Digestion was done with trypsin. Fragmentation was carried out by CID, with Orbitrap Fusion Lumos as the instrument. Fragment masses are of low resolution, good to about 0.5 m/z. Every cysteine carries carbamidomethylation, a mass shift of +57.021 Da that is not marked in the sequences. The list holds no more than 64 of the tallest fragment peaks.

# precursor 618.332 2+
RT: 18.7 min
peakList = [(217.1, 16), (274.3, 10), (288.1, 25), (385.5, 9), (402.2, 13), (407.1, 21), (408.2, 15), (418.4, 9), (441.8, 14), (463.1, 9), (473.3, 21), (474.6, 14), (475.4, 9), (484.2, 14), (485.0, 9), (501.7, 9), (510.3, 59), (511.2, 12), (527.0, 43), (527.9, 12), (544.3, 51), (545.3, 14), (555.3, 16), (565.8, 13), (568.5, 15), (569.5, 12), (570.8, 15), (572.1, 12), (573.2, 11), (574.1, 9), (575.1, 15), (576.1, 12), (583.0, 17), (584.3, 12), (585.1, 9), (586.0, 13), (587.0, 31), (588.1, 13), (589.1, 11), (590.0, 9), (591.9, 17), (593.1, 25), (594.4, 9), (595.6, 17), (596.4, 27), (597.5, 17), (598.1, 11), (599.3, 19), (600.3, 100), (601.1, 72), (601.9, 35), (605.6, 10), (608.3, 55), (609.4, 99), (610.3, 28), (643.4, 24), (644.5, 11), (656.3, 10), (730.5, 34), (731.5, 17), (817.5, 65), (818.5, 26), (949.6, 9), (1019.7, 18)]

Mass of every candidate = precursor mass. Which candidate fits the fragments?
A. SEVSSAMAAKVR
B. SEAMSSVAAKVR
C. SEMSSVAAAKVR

B - SEAMSSVAAKVR. b and y ions matched to peaks: 8 for A, 14 for B and 8 for C.

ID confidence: strong, 90%
Peak identities:
  217.1 b2
  274.3 y2
  288.1 b3
  402.2 y3
  473.3 y4
  510.3 y10 2+
  544.3 y5
  545.3 y5 isotope
  575.1 b6-H2O or y11 2+
  609.4 precursor-H2O 2+
  643.4 y6
  644.5 y6 isotope
  730.5 y7
  731.5 y7 isotope
  817.5 y8
  818.5 y8 isotope
  1019.7 y10